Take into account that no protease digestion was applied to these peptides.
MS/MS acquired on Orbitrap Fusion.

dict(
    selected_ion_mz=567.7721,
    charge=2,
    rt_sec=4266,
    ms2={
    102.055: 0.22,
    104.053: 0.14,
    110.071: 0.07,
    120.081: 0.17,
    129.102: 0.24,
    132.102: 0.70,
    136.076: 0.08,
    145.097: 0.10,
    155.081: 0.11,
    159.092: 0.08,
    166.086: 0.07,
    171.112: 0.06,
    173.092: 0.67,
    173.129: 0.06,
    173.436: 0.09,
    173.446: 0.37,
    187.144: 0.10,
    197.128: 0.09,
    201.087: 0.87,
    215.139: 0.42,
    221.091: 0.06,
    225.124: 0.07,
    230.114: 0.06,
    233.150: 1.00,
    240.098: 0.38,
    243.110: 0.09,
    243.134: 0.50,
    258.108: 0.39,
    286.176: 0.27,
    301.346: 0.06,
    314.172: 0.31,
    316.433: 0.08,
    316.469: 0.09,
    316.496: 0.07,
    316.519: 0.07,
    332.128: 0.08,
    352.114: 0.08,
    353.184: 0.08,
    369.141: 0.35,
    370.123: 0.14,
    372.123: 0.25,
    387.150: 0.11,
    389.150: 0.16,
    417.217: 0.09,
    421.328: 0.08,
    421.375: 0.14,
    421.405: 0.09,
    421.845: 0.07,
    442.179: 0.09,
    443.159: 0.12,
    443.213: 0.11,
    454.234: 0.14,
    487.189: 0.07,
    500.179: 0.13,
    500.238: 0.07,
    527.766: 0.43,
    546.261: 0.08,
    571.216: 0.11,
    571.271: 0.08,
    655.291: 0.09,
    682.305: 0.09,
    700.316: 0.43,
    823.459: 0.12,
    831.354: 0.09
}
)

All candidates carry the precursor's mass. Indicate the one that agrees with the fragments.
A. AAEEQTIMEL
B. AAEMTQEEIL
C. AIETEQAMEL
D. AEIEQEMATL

D
Count the b and y ions that match: 1 for A, 1 for B, 2 for C and 8 for D.

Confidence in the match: 99%
Assigned peaks: 102.055 -> E immonium, 104.053 -> M immonium, 132.102 -> y1, 173.092 -> a2, 201.087 -> b2, 215.139 -> y2-H2O, 225.124 -> EI-H2O internal, 230.114 -> EQ-CO internal, 233.150 -> y2, 240.098 -> EQ-H2O internal, 243.134 -> EI internal, 258.108 -> EQ internal, 286.176 -> a3, 314.172 -> b3, 332.128 -> EMA internal, 369.141 -> EQE-H2O internal, 387.150 -> EQE internal, 389.150 -> QEM internal, 417.217 -> y4-H2O, 443.213 -> b4, 500.238 -> EIEQ internal, 546.261 -> y5-H2O, 571.271 -> b5, 682.305 -> b6-H2O, 700.316 -> b6, 831.354 -> b7